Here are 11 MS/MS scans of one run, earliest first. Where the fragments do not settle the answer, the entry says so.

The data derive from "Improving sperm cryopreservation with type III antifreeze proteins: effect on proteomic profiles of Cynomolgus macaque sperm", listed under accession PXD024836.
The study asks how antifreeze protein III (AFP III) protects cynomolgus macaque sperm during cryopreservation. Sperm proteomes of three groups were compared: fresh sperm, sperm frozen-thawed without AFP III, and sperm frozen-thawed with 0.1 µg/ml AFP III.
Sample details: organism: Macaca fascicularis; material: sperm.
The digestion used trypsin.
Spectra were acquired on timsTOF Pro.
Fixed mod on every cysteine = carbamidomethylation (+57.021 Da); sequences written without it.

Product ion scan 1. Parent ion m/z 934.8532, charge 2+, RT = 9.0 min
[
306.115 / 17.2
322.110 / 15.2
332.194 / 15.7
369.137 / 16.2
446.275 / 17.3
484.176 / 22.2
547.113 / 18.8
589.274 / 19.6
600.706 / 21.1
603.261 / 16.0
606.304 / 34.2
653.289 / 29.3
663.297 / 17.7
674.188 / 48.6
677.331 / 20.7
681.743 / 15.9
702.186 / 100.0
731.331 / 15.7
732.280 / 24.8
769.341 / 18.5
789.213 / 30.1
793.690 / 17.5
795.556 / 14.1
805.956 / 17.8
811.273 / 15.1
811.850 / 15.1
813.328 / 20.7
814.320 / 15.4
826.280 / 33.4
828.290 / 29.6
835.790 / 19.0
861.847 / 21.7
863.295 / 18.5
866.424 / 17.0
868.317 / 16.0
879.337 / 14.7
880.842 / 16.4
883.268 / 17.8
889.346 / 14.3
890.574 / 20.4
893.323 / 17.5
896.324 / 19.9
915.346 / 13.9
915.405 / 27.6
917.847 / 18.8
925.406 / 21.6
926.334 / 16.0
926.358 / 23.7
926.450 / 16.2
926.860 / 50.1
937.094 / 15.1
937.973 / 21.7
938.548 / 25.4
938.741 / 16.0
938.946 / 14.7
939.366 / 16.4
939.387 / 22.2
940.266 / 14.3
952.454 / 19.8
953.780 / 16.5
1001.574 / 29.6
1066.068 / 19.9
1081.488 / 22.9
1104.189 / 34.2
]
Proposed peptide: DECCHSESSTACLNAK - 30%
Precursor neutral mass: 1867.692 Da
Matched peaks:
702.186: b5
926.860: prec-NH3 2+ isotope
826.280: b14 2+
926.358: prec-NH3 2+
332.194: y3

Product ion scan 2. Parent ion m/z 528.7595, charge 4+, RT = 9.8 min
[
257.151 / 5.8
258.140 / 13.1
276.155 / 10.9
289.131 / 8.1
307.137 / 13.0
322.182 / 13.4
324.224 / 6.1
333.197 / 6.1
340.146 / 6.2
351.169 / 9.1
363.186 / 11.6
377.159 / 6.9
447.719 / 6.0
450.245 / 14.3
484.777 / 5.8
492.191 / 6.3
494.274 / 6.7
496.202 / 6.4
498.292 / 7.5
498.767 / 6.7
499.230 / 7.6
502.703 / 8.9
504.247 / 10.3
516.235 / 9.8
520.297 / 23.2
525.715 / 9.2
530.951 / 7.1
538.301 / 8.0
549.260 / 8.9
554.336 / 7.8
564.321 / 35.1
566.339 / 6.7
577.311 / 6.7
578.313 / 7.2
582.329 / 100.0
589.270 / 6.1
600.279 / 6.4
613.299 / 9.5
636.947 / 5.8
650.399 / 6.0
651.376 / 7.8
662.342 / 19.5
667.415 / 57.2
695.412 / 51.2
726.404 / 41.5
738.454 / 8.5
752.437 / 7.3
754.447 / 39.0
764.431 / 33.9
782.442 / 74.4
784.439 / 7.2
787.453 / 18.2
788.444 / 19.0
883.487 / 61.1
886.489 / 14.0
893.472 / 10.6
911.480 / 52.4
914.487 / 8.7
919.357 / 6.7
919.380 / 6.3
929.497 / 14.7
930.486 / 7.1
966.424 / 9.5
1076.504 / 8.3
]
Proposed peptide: ALHQYN(-nh3)QQHHPLLLECK - 15%; or ALHQYNQ(-nh3)QHHPLLLECK - 10%; or ALHQYNQQ(-nh3)HHPLLLECK - 10%
Precursor neutral mass: 2111.009 Da
Matched peaks for the leading candidate:
662.342: y5
322.182: b3
307.137: y2
966.424: b8
613.299: b5
549.260: y4

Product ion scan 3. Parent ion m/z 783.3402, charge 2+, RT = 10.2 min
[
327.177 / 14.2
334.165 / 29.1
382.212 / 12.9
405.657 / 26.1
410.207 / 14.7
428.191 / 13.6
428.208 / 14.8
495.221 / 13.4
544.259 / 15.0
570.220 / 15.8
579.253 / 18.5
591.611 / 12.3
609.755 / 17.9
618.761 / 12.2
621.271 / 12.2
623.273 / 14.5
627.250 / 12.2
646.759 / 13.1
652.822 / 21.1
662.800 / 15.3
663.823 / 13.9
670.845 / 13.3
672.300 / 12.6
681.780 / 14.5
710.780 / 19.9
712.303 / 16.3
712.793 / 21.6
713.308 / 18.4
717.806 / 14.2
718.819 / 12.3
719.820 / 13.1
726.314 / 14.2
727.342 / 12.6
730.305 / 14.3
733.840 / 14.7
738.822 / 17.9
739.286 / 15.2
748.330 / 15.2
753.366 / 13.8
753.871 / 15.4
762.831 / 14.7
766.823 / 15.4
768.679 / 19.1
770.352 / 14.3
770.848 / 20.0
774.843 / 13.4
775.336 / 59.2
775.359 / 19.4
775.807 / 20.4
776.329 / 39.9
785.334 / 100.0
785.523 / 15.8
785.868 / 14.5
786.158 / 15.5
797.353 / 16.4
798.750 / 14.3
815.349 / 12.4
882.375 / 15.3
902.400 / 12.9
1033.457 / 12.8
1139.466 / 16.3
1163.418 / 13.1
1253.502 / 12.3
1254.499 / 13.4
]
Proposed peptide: AAGIDE(-h2o)QENWHEGK - 15%; or AAGIDEQE(-h2o)NWHEGK - 15%; or AAGID(-h2o)EQENWHEGK - 5%
Precursor neutral mass: 1564.666 Da
Matched peaks for the leading candidate:
738.822: y13-H2O 2+
712.303: y12 2+
428.208: b5
681.780: b12 2+
770.352: y6
1254.499: y10 isotope
1253.502: y10
627.250: y10 2+

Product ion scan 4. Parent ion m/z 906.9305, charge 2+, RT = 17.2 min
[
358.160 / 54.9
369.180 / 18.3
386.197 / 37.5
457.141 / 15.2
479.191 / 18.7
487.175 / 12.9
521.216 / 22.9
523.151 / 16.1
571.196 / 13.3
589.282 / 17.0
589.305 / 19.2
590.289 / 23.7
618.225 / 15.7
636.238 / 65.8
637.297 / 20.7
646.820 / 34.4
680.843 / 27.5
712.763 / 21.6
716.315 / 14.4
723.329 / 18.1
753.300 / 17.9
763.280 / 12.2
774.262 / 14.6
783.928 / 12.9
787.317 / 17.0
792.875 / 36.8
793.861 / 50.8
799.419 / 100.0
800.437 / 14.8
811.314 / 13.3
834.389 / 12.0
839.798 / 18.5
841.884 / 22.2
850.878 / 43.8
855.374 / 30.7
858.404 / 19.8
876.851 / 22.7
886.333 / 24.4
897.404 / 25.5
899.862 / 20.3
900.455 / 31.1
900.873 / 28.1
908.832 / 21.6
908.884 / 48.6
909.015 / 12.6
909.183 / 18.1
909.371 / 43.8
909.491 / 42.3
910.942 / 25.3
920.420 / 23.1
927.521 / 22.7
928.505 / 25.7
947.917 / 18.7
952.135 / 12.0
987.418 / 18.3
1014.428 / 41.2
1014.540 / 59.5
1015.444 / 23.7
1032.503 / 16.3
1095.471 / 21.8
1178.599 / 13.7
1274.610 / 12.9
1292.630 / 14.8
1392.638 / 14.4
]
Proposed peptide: IDEYDYSKPIQGQQ(deam)K - 40%; or IDEYDYSKPIQGQ(deam)QK - 30%; or IDEYDYSKPIQ(deam)GQQK - 25%
Precursor neutral mass: 1811.846 Da
Matched peaks for the leading candidate:
799.419: y7
636.238: b5
1014.540: y9
358.160: b3
1014.428: b8
386.197: y3-H2O
792.875: y13 2+
646.820: y11 2+
886.333: b7
521.216: b4
927.521: y8
841.884: y14-NH3 2+
589.305: y10 2+
589.282: y5
618.225: b5-H2O
1292.630: y11
1392.638: b12-NH3
571.196: int(EYDY)
1274.610: y11-H2O

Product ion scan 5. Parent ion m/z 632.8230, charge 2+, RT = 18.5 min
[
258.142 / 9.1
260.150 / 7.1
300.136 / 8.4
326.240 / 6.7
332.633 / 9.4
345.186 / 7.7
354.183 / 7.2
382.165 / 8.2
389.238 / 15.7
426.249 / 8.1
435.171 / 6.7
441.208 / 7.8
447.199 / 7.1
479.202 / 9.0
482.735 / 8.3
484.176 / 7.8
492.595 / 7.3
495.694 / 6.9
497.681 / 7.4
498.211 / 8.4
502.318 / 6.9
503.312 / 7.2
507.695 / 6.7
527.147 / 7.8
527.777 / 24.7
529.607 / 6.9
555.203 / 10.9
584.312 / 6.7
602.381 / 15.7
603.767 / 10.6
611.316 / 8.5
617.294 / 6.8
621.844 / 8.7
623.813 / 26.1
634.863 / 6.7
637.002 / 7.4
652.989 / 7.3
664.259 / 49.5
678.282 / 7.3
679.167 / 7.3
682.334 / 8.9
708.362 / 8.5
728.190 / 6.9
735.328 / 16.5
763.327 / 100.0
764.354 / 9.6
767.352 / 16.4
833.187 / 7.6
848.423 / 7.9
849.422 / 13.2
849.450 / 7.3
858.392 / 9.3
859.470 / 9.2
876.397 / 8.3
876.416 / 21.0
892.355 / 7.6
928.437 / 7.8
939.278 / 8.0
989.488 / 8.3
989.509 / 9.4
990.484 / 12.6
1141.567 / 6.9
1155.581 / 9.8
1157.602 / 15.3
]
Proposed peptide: none found
Precursor neutral mass: 1263.631 Da

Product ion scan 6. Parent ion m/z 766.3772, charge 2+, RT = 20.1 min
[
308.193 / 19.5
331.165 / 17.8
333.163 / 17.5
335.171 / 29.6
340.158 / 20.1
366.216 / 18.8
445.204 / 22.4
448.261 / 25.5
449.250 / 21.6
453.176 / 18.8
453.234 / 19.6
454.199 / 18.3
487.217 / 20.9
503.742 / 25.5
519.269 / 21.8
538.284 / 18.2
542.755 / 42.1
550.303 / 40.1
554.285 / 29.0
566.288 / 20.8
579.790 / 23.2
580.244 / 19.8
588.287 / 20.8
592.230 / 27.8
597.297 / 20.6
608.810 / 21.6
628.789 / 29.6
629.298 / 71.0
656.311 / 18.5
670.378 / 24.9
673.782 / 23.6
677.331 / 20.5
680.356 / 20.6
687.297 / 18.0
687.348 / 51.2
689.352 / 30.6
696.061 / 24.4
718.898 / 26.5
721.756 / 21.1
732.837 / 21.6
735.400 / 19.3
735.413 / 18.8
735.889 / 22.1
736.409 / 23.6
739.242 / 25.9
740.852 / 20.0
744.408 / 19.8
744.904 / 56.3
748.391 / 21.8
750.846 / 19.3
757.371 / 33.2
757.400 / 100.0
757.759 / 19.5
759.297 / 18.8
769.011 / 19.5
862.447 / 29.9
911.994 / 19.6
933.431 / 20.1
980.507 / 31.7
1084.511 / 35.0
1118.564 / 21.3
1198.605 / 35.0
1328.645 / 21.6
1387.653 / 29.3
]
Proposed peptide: unknown
Precursor neutral mass: 1530.740 Da

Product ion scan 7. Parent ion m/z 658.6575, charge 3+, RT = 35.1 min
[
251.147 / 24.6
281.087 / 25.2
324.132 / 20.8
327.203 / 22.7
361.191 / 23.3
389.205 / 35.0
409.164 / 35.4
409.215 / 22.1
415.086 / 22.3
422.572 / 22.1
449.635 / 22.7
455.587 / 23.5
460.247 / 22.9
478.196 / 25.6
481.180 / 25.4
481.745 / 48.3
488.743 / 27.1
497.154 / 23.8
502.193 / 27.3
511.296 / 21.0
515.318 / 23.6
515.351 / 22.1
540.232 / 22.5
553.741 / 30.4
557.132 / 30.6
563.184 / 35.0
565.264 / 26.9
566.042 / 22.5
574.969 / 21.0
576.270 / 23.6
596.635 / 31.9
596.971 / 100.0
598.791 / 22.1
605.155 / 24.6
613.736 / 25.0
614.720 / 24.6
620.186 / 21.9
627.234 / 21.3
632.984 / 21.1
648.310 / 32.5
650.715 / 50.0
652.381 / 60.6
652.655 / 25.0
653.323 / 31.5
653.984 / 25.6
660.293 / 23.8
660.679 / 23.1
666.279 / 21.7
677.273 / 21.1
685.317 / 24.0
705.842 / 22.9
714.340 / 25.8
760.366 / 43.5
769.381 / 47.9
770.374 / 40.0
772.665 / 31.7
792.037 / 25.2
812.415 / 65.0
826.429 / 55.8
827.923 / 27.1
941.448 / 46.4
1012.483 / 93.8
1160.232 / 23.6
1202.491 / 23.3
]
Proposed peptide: ADHLQFLHAECHNIIR - 90%
Share of listed intensity explained: 27%; Precursor neutral mass: 1972.951 Da; Order taken from the database: A1-D2, F6-H8, N13-R16
Matched peaks:
1012.483: y8
812.415: y6
652.381: y5
481.745: b8 2+
769.381: y12 2+
941.448: y7
760.366: y12-H2O 2+
596.635: y14 3+
565.264: b5
652.655: prec-H2O 3+
515.318: y4
324.132: b3

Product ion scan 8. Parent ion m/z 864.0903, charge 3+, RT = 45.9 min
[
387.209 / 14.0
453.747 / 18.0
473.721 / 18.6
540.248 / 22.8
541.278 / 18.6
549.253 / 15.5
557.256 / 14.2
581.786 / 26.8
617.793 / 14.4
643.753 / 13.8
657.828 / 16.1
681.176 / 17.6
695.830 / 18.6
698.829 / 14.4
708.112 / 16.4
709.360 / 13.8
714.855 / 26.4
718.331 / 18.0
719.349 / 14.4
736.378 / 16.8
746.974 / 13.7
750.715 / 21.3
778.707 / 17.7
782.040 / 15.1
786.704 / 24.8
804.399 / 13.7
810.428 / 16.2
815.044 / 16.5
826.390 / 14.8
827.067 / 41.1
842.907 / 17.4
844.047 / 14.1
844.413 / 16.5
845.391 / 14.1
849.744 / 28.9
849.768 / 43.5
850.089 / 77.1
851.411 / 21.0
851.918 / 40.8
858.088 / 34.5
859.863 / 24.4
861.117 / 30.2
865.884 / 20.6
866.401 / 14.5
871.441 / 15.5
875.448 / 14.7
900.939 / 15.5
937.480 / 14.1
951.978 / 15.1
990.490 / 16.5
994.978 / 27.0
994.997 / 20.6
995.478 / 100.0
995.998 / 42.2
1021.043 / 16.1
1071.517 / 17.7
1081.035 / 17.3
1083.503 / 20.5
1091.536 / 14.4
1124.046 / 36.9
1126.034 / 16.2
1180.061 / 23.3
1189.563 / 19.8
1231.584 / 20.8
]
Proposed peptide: LTESK(carb)STVPHAYATADCDLGAVLK - 40%
Precursor neutral mass: 2589.249 Da
Matched peaks:
851.918: y16 2+ isotope
1124.046: y21 2+
858.088: prec-H2O 3+
581.786: y11 2+
714.855: b13 2+
1180.061: y22-NH3 2+
540.248: int(PHAYA)
851.411: y16 2+
994.997: y19 2+
1071.517: y20-H2O 2+
842.907: y16-NH3 2+
990.490: y9
871.441: b8-H2O
900.939: y17 2+
826.390: y23 3+
875.448: y8
698.829: y13 2+

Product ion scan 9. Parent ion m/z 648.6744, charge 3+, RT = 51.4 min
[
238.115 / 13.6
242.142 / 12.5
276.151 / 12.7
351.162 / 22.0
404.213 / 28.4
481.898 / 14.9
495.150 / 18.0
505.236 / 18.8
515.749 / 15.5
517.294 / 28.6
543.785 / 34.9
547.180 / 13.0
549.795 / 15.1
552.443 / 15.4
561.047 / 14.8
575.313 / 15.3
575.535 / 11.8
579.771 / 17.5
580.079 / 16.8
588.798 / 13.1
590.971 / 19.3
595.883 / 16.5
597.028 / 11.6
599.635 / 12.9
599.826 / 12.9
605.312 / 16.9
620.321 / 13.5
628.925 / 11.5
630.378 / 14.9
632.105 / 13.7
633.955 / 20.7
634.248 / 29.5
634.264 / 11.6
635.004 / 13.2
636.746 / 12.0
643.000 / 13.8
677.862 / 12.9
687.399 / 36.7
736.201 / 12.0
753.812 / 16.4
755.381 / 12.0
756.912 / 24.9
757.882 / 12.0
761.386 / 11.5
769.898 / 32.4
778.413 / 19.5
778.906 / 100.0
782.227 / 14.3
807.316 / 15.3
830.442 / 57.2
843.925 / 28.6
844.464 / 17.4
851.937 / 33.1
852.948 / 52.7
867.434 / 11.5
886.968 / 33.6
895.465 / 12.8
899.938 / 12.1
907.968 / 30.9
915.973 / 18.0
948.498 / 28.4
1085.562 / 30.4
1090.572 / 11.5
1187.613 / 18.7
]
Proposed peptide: IQFGEK(carb)IHNFGLIQEK - 80%; or (carb)-IQFGEKIHNFGLIQEK - 5%
Precursor neutral mass: 1943.001 Da
Matched peaks for the leading candidate:
687.399: y6
851.937: y14 2+
769.898: y13-NH3 2+
1085.562: y9
517.294: y4
404.213: y3
948.498: y8
778.413: y13 2+
505.236: int(FGEK(carb))
915.973: y15 2+
630.378: y5
643.000: prec-NH3 3+
620.321: b10-H2O 2+
599.826: y10 2+
276.151: y2

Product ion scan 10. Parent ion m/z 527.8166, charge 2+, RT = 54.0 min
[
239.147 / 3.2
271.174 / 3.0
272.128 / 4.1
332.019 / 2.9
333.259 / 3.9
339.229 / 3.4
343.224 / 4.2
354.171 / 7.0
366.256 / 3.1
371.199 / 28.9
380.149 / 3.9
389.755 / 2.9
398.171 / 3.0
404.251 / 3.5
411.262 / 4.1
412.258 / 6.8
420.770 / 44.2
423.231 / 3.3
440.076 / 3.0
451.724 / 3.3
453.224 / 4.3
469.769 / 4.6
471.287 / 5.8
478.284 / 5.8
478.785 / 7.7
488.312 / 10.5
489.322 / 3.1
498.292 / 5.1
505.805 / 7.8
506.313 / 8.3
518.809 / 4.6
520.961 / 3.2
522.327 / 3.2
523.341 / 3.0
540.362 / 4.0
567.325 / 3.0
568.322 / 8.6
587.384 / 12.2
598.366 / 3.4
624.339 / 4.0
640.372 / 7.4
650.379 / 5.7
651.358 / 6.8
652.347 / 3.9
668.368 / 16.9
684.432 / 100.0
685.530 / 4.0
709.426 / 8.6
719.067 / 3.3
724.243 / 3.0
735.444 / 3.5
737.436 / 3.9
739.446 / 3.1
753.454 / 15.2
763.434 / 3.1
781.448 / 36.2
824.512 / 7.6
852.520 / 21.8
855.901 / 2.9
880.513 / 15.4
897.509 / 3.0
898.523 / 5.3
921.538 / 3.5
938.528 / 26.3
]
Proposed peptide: VDRPVTLVR - 99%
Share of listed intensity explained: 67%; Precursor neutral mass: 1053.619 Da; Order taken from the database: none
Matched peaks:
684.432: y6
420.770: y7 2+
781.448: b7
371.199: b3
938.528: y8-NH3
852.520: a8
668.368: b6
880.513: b8
753.454: a7
587.384: y5
488.312: y4
640.372: a6
354.171: b3-NH3
412.258: y7-NH3 2+
471.287: y4-NH3
478.284: y8 2+
469.769: y8-NH3 2+
518.809: prec-H2O 2+
763.434: b7-H2O
567.325: b5

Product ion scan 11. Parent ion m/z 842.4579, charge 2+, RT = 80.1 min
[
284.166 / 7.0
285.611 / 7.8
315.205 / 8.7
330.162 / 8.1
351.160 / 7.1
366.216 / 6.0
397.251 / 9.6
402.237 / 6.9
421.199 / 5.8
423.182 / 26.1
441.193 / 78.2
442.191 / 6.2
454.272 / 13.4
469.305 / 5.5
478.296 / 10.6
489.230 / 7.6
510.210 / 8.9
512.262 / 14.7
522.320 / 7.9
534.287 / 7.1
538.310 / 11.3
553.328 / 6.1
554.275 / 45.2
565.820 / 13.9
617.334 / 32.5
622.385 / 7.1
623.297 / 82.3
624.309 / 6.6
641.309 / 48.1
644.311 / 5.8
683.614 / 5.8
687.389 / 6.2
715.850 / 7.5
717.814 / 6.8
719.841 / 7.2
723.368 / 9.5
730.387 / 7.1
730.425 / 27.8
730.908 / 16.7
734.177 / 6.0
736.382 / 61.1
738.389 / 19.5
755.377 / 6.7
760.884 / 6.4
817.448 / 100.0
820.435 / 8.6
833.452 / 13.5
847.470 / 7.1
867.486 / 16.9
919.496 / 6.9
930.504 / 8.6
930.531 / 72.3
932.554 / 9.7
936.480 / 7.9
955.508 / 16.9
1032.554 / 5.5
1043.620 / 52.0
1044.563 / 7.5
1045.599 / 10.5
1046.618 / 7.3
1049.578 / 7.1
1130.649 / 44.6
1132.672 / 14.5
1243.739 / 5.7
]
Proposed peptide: ELSE(-h2o)LSLLSLYGIHK - 45%; or EISE(-h2o)LSLLSLYGIHK - 20%; or ELS(-h2o)ELSLLSLYGIHK - 15%; or E(-h2o)LSELSLLSLYGIHK - 10%
Precursor neutral mass: 1682.901 Da
Matched peaks for the leading candidate:
817.448: y7
623.297: b6-H2O
441.193: b4
930.531: y8
736.382: b7-H2O
1043.620: y9
641.309: b6
554.275: b5
1130.649: y10
617.334: y5
730.425: y6
423.182: b4-H2O
867.486: b8
565.820: y10 2+
833.452: prec-H2O 2+
454.272: y4
397.251: y3
330.162: b3
936.480: b9-H2O
522.320: y9 2+
1049.578: b10-H2O
284.166: y2
1243.739: y11